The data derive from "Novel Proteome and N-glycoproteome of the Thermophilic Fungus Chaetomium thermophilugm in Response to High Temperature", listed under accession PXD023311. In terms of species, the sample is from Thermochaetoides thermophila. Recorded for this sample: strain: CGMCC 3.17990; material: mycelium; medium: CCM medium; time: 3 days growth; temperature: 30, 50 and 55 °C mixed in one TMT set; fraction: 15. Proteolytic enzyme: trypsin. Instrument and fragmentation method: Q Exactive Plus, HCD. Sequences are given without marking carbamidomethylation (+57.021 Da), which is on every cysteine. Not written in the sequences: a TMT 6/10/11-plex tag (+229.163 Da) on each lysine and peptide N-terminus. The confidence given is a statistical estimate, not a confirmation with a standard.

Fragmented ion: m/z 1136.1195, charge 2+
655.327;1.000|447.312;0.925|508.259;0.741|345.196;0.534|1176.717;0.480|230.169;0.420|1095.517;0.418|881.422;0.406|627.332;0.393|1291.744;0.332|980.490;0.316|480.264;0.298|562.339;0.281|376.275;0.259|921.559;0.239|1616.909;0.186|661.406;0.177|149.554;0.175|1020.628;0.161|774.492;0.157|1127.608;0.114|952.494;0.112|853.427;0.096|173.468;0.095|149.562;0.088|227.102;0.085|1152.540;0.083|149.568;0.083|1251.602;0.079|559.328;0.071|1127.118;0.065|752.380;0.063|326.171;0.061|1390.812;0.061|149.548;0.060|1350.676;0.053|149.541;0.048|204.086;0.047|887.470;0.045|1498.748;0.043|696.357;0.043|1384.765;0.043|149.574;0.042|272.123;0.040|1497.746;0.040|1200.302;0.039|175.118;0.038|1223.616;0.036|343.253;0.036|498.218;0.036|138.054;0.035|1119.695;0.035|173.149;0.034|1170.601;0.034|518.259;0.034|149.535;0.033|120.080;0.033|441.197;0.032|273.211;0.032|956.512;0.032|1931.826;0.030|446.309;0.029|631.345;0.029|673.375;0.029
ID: DYFPEVN(+0.98)GVVFLVDAK - confident, 99%
Elemental formula: C102[13C]8H165N19[15N]2O30; Theoretical neutral mass: 2270.2240 Da; Error: +0.2 ppm; Share of listed intensity explained: 87%; Bonds covered: 15 of 15; Protein match: Small COPII coat GTPase SAR1 (CTHT_0024190, G0S5B2); Precursor neutral mass: 2270.224 Da; Order not shown by the fragments: none
Annotated peaks: 120.080 Imm-F, 227.102 int PE, 230.169 intact tag, 272.123 int VN(+0.98)G, 326.171 int PEV, 345.196 b1+, 376.275 y1+, 441.197 int PEVN(+0.98), 447.312 y2+, 480.264 a2+, 498.218 int PEVN(+0.98)G, 508.259 b2+, 562.339 y3+, 627.332 a3+, 655.327 b3+, 661.406 y4+, 752.380 b4+, 774.492 y5+, 853.427 a5+, 881.422 b5+, 921.559 y6+, 952.494 a6+, 980.490 b6+, 1020.628 y7+, 1095.517 b7+, 1119.695 y8+, 1127.118 parent-H2O++, 1127.608 parent-NH3++, 1152.540 b8+, 1176.717 y9+, 1223.616 a9+, 1251.602 b9+, 1291.744 y10+, 1350.676 b10+, 1390.812 y11+, 1497.746 b11+, 1498.748 b11+ 13C, 1616.909 y13+